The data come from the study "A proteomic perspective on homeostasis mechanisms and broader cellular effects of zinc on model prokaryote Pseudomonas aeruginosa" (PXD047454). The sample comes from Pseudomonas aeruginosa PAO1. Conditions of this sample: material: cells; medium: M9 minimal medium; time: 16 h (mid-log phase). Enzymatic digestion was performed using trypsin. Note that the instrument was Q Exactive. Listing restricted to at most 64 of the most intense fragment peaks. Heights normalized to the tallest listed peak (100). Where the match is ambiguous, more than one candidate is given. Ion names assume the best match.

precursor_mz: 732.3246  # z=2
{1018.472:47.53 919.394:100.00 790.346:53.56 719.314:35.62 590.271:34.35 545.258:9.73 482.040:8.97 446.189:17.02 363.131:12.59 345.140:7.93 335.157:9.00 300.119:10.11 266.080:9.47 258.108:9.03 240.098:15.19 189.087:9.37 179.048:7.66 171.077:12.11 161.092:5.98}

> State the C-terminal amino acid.
Cysteine, written C.

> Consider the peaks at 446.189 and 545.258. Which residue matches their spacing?
gap=99.069; residue=valine (V); residue mass=99.068

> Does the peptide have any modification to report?
Yes. Present: carbamidomethylation on C13.

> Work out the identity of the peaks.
{"179.048": "y1", "266.080": "y2", "363.131": "y3", "590.271": "y5", "719.314": "y6", "790.346": "y7", "919.394": "y8", "1018.472": "y9", "189.087": "b2", "446.189": "b4", "545.258": "b5", "171.077": "b2-H2O", "300.119": "b3-H2O", "161.092": "a2", "240.098": "internal-EQ-H2O", "258.108": "internal-EQ", "345.140": "internal-SEQ"}

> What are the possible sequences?
TSEQVEAEARPSC[+57.0215]
Confidence: 0.99

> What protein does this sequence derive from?
Ditrans,polycis-undecaprenyl-diphosphate synthase ((2E,6E)-farnesyl-diphosphate specific) (uppS, Q9HXY2), residues 239 to 251.

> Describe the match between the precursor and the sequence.
The expected m/z is 732.3252, making the error -0.8 ppm.

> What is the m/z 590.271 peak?
The signal at m/z 590.271 corresponds to y5, namely the last 5 residues (ARPSC), charge 1+.